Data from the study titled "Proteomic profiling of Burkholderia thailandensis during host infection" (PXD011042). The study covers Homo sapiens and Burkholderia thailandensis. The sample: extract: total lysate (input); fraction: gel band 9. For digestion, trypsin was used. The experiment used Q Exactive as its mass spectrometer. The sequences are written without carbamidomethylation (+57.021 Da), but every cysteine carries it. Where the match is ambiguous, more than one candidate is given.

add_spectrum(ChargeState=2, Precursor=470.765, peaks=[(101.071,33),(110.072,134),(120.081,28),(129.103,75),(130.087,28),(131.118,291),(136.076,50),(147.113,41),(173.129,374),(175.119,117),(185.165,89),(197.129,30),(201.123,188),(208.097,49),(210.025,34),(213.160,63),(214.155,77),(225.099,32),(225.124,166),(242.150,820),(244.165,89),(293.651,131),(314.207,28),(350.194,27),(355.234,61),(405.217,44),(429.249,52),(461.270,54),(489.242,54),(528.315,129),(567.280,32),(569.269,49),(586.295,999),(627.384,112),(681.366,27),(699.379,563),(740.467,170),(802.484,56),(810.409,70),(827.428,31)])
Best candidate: LQLPANER, probability 0.98
Modifications: none | Theoretical neutral mass: 939.5138 Da | Matched intensity: 59% | Bonds covered: 4 of 7 | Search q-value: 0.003 | Protein: 2Fe-2S iron-sulfur cluster binding domain protein (C7S16_2628, A0AAW9D5M8)
Peak identities: 586.295 = y5, 242.150 = b2, 699.379 = y6, 225.124 = b2-17, 293.651 = y5^2+, 175.119 = y1, 214.155 = a2, 810.409 = y7-17, 355.234 = b3, 489.242 = y4, 569.269 = y5-17, 405.217 = y7-18^2+, 101.071 = imm(Q), 350.194 = y6^2+, 681.366 = y6-18